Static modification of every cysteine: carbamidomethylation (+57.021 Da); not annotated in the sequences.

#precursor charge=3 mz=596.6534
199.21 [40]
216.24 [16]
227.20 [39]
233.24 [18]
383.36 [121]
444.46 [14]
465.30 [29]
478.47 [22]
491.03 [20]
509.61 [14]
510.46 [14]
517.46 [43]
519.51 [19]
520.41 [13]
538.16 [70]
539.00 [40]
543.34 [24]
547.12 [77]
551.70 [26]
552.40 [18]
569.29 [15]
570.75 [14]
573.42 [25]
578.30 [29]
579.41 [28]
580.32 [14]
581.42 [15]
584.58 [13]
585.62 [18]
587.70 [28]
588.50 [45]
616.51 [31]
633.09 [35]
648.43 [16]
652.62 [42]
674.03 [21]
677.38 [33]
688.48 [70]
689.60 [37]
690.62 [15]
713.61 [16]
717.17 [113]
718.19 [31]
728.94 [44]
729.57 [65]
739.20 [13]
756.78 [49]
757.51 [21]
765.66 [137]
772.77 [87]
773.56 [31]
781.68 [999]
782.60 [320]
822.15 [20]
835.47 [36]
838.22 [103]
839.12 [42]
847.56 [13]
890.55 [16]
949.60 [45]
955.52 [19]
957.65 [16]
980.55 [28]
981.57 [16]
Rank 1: LLEELDGKELQEIMK
Confidence: very high, 99%
Mods: none | Elemental formula: C78H134N18O27S | Calculated monoisotopic mass: 1786.9387 Da | Precursor error: -0.2 ppm | Precursor neutral mass: 1786.938 Da | Order not shown by the fragments: L5-K15
Explained peaks:
- 652.62: y11++
- 717.17: y12++
- 781.68: y13++
- 838.22: y14++
- 227.20: b2
- 199.21: a2
- 772.77: y13-H2O++ or y13-NH3++

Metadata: This one is from Magallana gigas. The sample: material: gill mitochondria; extract: phosphoprotein-enriched mitochondrial proteins. Peptides were produced with trypsin as the protease. MS2 resolution: low (0.5 m/z tolerance).